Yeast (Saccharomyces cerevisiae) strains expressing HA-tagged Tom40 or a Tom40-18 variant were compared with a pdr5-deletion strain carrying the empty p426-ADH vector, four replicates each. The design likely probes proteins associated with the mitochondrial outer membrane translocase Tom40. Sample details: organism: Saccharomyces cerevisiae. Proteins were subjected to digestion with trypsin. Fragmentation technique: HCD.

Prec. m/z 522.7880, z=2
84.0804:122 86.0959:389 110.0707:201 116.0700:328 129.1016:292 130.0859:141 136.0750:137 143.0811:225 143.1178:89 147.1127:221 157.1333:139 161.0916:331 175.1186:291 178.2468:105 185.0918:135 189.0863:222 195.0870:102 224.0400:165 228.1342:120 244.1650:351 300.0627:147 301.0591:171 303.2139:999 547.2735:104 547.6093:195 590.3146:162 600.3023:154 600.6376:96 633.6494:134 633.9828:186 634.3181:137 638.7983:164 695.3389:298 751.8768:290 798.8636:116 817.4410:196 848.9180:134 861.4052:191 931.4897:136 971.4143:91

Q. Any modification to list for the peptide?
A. No, none to report.

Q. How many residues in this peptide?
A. Length: 9 residues.

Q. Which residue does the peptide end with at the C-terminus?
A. K = lysine.

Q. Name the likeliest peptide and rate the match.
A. LNNITNEVK (99%)

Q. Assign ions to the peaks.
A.
147.1127: y(1)
590.3146: y(5)
817.4410: y(7)
931.4897: y(8)
228.1342: b(2)
129.1016: y(1)-H2O
130.0859: y(1)-NH3
84.0804: immonium K-NH3
86.0959: immonium L/I

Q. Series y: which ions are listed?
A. y1, y5, y7 and y8.

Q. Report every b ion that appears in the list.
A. b2.

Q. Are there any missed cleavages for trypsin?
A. Zero missed sites.